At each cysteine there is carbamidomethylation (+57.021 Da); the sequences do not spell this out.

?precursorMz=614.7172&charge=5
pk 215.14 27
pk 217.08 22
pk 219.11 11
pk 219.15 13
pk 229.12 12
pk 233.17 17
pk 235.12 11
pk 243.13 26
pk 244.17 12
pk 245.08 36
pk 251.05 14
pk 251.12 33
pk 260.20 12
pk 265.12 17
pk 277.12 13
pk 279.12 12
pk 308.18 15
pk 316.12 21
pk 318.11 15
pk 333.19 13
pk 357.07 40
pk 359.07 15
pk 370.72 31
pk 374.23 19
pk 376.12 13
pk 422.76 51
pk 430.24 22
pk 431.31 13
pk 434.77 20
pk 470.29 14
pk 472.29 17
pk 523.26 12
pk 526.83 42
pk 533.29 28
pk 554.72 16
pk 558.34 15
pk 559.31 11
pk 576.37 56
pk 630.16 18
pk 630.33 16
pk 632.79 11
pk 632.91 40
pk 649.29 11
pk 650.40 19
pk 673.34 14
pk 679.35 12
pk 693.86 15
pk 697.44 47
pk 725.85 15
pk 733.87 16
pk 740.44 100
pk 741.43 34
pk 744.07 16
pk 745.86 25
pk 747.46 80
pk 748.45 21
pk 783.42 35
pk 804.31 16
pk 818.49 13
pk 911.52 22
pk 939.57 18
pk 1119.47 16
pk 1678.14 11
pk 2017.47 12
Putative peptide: AMDEMNGKEIEGEEIEIVLAKPPDKKR - highly likely, 90%
Formula: C131H221N35O45S2 | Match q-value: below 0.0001 | Taxon: Homo sapiens | Observed mass: 3068.550 Da | Residues whose order the peaks leave open: A1-D3, E4-I10, G12-E13, E14-I15, P22-D24, K25-R27
Peak assignments: y6 at 740.44, y10^2 at 576.37, y12^2 at 697.44, y9^2 at 526.83, y11^2 at 632.91, y6^2 at 370.72, y16^2 at 911.52, EGE internal at 316.12, y7^2 at 434.77, y8 at 939.57, b10 at 1119.47, b3 at 318.11, y8^2 at 470.29, y14^2 at 818.49, y3 at 431.31, MDE internal at 376.12

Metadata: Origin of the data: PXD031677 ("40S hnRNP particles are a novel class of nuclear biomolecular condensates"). Sample species: Homo sapiens. Digestion of the proteins employed trypsin.